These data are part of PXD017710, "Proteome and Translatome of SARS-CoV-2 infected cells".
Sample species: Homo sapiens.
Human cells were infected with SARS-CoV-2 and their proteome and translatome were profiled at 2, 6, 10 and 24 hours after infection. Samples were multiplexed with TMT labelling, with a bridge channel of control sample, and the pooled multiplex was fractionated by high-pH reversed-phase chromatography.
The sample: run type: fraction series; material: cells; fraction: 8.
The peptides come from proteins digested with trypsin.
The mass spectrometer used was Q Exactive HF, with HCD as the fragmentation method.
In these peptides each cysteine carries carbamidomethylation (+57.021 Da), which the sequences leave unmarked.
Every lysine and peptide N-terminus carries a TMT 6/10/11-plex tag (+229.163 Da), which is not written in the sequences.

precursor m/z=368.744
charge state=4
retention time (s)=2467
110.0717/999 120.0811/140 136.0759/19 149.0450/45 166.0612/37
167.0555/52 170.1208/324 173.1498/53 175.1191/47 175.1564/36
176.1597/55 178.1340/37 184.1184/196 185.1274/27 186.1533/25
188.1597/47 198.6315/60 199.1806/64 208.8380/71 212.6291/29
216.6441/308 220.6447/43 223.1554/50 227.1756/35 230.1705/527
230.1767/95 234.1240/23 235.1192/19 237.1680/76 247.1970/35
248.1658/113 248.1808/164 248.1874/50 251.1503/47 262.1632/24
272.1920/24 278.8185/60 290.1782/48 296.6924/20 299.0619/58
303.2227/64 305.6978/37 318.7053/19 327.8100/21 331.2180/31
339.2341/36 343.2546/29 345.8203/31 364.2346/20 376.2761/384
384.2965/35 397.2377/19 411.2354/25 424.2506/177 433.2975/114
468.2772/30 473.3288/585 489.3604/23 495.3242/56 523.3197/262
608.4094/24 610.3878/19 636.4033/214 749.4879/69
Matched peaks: [(376.2761, "y1 +K"), (473.3288, "y2 +P"), (237.1680, "y2++"), (610.3878, "y3 +H"), (305.6978, "y3++"), (184.1184, "b1++ +H"), (424.2506, "b2 +G"), (212.6291, "b2++"), (523.3197, "b3 +V"), (262.1632, "b3++"), (636.4033, "b4 +L"), (318.7053, "b4++"), (749.4879, "b5 +L"), (339.2341, "a1"), (495.3242, "a3"), (608.4094, "a4"), (199.1806, "LL-CO internal"), (223.1554, "IH-CO internal"), (227.1756, "LL internal"), (235.1192, "HP internal"), (251.1503, "IH internal"), (364.2346, "LIH internal"), (110.0717, "imm. H"), (230.1705, "cleaved tag")]
Hits:
1) HGVLLIHPK (prob. 99%)
Mods: only the fixed ones; Elemental formula: C64[13C]8H120N16[15N]2O14; Share of listed intensity explained: 61%; Protein: Unconventional myosin-VIIb (MYO7B, Q6PIF6); Residues: 2033-2041; Measured neutral mass: 1470.947 Da; Residues the ladder does not order: none